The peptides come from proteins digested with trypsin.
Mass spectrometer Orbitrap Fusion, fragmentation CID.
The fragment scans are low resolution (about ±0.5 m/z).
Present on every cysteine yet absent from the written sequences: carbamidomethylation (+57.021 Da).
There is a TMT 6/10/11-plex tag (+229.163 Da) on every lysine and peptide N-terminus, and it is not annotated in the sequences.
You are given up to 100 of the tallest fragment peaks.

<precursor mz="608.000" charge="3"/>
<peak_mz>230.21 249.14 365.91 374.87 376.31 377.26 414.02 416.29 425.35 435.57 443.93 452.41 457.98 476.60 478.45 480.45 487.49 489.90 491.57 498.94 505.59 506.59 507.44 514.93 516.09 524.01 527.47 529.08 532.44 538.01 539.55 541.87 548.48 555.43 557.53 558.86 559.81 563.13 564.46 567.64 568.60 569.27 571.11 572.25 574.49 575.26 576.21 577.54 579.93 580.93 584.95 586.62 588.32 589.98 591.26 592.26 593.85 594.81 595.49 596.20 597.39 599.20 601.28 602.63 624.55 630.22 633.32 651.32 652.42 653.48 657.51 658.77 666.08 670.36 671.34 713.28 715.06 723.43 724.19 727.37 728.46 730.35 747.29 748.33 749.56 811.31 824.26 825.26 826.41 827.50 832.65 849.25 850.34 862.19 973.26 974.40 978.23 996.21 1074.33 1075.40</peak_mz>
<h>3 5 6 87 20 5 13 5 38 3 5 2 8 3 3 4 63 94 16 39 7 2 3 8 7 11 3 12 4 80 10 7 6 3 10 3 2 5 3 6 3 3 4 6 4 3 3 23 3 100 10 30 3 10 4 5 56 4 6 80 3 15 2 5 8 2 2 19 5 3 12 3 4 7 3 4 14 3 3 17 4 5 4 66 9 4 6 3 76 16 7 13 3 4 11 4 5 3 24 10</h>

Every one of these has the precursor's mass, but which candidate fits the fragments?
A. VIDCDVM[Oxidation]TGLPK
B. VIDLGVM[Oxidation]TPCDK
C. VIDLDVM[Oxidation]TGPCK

Answer: B
Matched fragment ions of the b and y series: 6 for A, 18 for B and 5 for C.

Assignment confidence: very strong
Fragment ions: y4++ 374.87, b8++ 538.01, b6 826.41, y4 748.33, b7++ 487.49, y6++ 498.94, y5++ 425.35, b9++ 586.62, b8 1074.33, b9-H2O++ 577.54, y1 376.31, y3 651.32, b5 727.37, b6 M+1 827.50, b11-H2O++ 715.06, b6++ 414.02, y5 849.25, b10-H2O++ 657.51, b7 973.26, b8 M+1 1075.40, b3 557.53, b4 670.36, y1 M+1 377.26, b7 M+1 974.40, b5 M+1 728.46, y5 M+1 850.34, b4 M+1 671.34